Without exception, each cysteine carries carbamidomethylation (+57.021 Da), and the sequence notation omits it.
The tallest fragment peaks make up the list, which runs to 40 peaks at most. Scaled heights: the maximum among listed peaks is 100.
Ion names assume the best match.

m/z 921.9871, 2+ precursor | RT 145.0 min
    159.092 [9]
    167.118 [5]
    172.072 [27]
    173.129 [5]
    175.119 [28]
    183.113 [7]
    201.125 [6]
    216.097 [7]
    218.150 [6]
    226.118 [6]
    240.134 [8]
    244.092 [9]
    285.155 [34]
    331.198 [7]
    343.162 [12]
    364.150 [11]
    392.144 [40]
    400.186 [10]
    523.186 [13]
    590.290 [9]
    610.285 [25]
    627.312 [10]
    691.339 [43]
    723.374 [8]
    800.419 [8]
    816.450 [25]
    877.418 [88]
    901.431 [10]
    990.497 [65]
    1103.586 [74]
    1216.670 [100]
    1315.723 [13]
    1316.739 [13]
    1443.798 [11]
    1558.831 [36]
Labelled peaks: 159.092 = immonium W | 172.072 = b2 | 175.119 = y1 | 216.097 = internal-NT | 244.092 = internal-DQ | 285.155 = b3 | 343.162 = internal-DQV | 400.186 = b4 | 590.290 = y5 | 610.285 = b6-NH3 | 627.312 = b6 | 691.339 = y6 | 723.374 = b7-NH3 | 877.418 = y7 | 990.497 = y8 | 1103.586 = y9 | 1216.670 = y10 | 1443.798 = y12 | 1558.831 = y13
Interpretation: NGLDQVILLWTANTER
Probability correct: 99%
Precursor mass error: -2.1 ppm
Bonds covered: 10 of 15
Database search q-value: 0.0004
Measured neutral mass: 1841.960 Da
Stretches of unproven order: N1-G2, Q5-V6, A12-E15

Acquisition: Sample details: organism: Thalassiosira pseudonana; strain: CCMP1335; material: whole cells; treatment: cobalt added (no zinc); time: log phase; medium: EDTA-buffered trace metal seawater medium. Protease: trypsin. The instrument in this experiment was Q Exactive.